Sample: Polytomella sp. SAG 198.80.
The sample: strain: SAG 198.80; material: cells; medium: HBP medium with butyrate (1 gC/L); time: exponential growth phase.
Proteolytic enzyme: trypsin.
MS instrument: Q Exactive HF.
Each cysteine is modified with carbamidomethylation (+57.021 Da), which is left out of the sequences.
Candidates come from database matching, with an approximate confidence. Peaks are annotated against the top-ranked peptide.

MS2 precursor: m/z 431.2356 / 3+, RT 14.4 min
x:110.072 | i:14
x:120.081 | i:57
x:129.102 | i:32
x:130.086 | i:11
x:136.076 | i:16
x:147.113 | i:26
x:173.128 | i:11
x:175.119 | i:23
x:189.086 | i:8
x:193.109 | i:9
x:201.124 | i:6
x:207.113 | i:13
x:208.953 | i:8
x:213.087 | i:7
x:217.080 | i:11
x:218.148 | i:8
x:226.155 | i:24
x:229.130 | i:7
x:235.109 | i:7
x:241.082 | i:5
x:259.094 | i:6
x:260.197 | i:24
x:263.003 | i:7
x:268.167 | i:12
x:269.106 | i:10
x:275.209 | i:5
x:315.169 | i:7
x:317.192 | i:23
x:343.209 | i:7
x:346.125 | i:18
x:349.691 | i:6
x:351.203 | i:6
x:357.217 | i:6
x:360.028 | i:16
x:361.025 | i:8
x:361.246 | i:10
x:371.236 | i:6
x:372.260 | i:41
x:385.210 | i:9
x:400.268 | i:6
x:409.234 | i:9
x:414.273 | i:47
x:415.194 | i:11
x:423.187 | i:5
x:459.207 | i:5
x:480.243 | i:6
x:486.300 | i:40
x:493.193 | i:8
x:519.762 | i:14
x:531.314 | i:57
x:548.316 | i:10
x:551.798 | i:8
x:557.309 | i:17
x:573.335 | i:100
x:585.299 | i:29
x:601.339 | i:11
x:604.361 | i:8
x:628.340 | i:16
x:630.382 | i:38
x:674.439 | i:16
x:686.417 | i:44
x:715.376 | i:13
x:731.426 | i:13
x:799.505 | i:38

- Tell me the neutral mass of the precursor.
  1290.685 Da, obtained as 3 × (m/z − 1.00728).

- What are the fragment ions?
  147.11 y1 +K, 275.21 y2 +K, 372.26 y3 +P, 486.30 y4 +N, 573.34 y5 +S, 686.42 y6 +I, 799.51 y7 +L, 235.11 b2 +FS, 493.19 b4 +EE, 129.10 y1-H2O, 130.09 y1-NH3, 207.11 a2, 315.17 int(ISN), 346.13 int(SEE), 459.21 int(SEEL), 120.08 immonium F

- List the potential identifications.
    FSEELISNPKK (confidence 0.99)

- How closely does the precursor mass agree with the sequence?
  Error in ppm: +2.3 (calculated m/z 431.2346).